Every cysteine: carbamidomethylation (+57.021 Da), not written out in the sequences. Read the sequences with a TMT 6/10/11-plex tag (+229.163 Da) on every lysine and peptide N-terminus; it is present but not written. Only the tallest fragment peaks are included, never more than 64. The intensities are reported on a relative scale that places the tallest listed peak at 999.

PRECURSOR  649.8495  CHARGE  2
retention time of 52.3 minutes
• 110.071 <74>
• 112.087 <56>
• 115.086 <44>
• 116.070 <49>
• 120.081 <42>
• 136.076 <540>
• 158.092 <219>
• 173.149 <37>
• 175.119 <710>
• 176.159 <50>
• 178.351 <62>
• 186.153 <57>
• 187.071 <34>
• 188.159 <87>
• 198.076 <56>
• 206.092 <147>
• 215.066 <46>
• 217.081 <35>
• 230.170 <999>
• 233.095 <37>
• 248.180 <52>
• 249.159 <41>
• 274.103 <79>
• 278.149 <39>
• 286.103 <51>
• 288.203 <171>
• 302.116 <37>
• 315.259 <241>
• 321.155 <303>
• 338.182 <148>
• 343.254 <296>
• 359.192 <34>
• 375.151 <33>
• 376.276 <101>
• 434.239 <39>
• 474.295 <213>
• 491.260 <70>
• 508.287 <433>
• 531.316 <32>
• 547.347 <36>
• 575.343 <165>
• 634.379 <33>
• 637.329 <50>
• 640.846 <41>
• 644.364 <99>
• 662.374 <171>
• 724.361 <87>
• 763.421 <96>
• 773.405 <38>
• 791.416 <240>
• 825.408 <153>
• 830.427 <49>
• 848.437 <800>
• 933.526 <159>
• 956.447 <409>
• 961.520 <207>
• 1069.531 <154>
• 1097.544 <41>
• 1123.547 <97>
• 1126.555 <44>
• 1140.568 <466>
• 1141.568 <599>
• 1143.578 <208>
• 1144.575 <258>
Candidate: IMTSEGLYR
Confidence: confident, 99%
Close rivals: none found
Molecular formula: C54[13C]4H96N13[15N]O17S
Monoisotopic mass: 1297.6903 Da
Error: -4.5 ppm
Cleavages seen: 8 of 8
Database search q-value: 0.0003
Protein match: Proto-oncogene vav (Vav1, P27870)
Protein positions: 720-728
Taxon: Mus musculus
Measured neutral mass: 1297.684 Da
Identified fragments:
y1: 175.119
y2: 338.182
y4: 508.287
y5: 637.329
y6: 724.361
y7: 825.408
y8: 956.447
b1: 343.254
b2: 474.295
b3: 575.343
b4: 662.374
b5: 791.416
b6: 848.437
b7: 961.520
y1-NH3: 158.092
y2-NH3: 321.155
y3-NH3: 434.239
y4-NH3: 491.260
b4-H2O: 644.364
b5-H2O: 773.405
b6-H2O: 830.427
a1: 315.259
a3: 547.347
a4: 634.379
a5: 763.421
a7: 933.526
p-H2O(2+): 640.846
internal EG: 187.071
internal SE: 217.081
internal MT: 233.095
internal SEG: 274.103
internal TSEG: 375.151
imm(R-NH3): 112.087
imm(Y): 136.076
intact tag: 230.170

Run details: The study's record names Homo sapiens and Mus musculus. Sample conditions: material: patient-derived xenograft tumor; clinical group: ER-positive breast cancer; fraction: 04. Protease for the digest: trypsin. Peptides were fragmented with HCD and the spectra were recorded on LTQ Orbitrap.